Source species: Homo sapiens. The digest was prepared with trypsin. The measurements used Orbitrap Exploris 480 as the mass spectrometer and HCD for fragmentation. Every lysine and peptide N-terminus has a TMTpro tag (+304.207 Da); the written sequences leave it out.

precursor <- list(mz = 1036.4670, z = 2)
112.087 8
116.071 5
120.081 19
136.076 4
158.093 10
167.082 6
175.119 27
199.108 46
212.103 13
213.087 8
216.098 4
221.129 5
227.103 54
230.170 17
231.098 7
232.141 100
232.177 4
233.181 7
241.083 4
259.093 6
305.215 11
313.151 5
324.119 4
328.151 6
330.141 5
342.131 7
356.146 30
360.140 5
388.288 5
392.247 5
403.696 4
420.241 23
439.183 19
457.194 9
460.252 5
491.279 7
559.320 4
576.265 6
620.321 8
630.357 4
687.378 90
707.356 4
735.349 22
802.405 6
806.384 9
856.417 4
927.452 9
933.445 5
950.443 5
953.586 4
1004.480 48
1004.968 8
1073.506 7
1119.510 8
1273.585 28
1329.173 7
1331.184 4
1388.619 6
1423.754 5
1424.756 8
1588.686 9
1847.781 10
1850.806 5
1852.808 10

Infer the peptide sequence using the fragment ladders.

Converting the precursor at m/z 1036.4670 (2+) to neutral mass gives 2070.919 Da.

y ions in order from the C-terminus, measured from water plus a proton (19.018):
y1 175.119: +156.101 = R
y2 232.141: +57.022 = G
y4 460.252: +228.111 = maybe D + L/I, or E + V, or M + P; order not shown
y5 559.320: +99.068 = V
y6 630.357: +71.037 = A
y7 687.378: +57.021 = G
y8 802.405: +115.027 = D
y9 933.445: +131.040 = M
y10 1004.480: +71.035 = A
y11 1119.510: +115.030 = D
MH+ minus the last y ion: 952.42 = an unassigned stretch

b ladder (N-terminus first), start = proton (1.007):
b1 420.241: +419.234 = D with the terminal +304.21
b2 491.279: +71.038 = A
b3 620.321: +129.042 = E
b4 735.349: +115.028 = D
b5 806.384: +71.035 = A

Between the cleavages of b 806.384 and y 1119.510, by the precursor mass: 147.04 = M(+15.99)

Sequence with mass gaps: DAEDAM[Oxidation]DAMDGAV<gap 228.111>GR.

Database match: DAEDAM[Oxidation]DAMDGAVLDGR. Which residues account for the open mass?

228.111 Da is LD, whose residues add up to 228.111.
Whole peptide: calculated 2070.916 Da, measured 2070.919.

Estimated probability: 99%
Matched peaks:
112.087: imm R-NH3
158.093: y1-NH3
175.119: y1
232.141: y2
305.215: whole tag
330.141: y3-NH3
392.247: a1
420.241: b1
460.252: y4
491.279: b2
559.320: y5
620.321: b3
630.357: y6
687.378: y7
707.356: a4
735.349: b4
802.405: y8
806.384: b5
933.445: y9
1004.480: y10
1119.510: y11
1273.585: y13-CH4SO
1388.619: y14-CH4SO
1588.686: y16-CH4SO